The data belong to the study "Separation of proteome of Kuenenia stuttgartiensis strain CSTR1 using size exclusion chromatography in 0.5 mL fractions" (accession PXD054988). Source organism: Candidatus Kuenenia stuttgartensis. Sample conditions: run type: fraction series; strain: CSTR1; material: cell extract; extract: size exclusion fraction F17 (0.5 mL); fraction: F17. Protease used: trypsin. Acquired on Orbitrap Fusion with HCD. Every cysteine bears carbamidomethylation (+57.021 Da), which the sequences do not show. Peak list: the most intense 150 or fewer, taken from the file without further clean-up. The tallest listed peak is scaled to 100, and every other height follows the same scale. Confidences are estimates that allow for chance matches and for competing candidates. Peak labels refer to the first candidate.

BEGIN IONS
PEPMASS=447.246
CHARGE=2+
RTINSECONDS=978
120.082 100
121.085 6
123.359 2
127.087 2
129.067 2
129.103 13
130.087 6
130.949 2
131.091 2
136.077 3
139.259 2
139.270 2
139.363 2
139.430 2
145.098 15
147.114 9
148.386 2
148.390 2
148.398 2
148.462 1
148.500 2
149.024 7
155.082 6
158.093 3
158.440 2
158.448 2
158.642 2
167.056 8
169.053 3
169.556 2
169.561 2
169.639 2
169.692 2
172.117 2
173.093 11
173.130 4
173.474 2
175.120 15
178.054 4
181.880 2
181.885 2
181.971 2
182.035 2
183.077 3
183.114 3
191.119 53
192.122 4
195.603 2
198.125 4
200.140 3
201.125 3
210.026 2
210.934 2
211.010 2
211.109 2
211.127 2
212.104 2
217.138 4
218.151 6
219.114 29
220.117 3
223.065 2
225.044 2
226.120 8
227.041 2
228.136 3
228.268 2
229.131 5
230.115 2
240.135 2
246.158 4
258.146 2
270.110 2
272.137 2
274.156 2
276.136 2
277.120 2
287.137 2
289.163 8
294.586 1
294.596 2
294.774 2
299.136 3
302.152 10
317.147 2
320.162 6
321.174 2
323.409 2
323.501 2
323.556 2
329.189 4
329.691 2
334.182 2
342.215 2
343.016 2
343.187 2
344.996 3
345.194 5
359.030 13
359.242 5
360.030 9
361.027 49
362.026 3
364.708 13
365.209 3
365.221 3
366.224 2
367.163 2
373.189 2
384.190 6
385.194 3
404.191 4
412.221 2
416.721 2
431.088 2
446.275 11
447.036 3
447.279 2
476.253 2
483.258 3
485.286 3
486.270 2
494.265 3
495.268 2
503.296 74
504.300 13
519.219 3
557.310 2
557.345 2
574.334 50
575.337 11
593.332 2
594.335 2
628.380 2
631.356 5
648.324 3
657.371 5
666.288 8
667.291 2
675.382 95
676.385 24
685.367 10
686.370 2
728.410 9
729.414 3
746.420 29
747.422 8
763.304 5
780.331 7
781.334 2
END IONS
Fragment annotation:
| m/z | ion |
|---|---|
| 175.120 | y1+ |
| 246.158 | y2+ |
| 359.242 | y3+ |
| 503.296 | y5+ |
| 574.334 | y6+ |
| 675.382 | y7+ |
| 746.420 | y8+ |
| 219.114 | b2+ |
| 320.162 | b3+ |
| 158.093 | y1-NH3+ |
| 229.131 | y2-NH3+ |
| 342.215 | y3-NH3+ |
| 485.286 | y5-H2O+ |
| 486.270 | y5-NH3+ |
| 557.310 | y6-NH3+ |
| 657.371 | y7-H2O+ |
| 329.189 | y7-H2O++ |
| 728.410 | y8-H2O+ |
| 364.708 | y8-H2O++ |
| 302.152 | b3-H2O+ |
| 373.189 | b4-H2O+ |
| 191.119 | a2+ |
| 129.067 | internal AG |
| 145.098 | internal AT-CO |
| 155.082 | internal AT-H2O |
| 173.093 | internal AT |
| 173.130 | internal SI-CO |
| 183.114 | internal SI-H2O |
| 201.125 | internal SI |
| 212.104 | internal TAG-H2O |
| 230.115 | internal TAG |
| 240.135 | internal GSI-H2O |
| 258.146 | internal GSI |
| 317.147 | internal TAGS |
| 120.082 | imm. F |
| 121.085 | imm. F iso1 |
| 192.122 | a2+ iso1 |
| 220.117 | b2+ iso1 |
| 329.691 | y7-H2O++ iso1 |
| 365.209 | y8-H2O++ iso1 |
| 504.300 | y5+ iso1 |
| 575.337 | y6+ iso1 |
| 676.385 | y7+ iso1 |
| 729.414 | y8-H2O+ iso1 |
| 747.422 | y8+ iso1 |
Best match: FATAGSIAR, 99%
Modified residues: none
Elemental formula: C39H64N12O12
Share of listed intensity explained: 64%
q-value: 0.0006
Protein: Strongly similar to pleiotrophic regulatory protein DegT (degT, Q1PV37)
Residues: 95-103
Species: Kuenenia stuttgartiensis
Precursor neutral mass: 892.477 Da
Order not shown by the fragments: G5-S6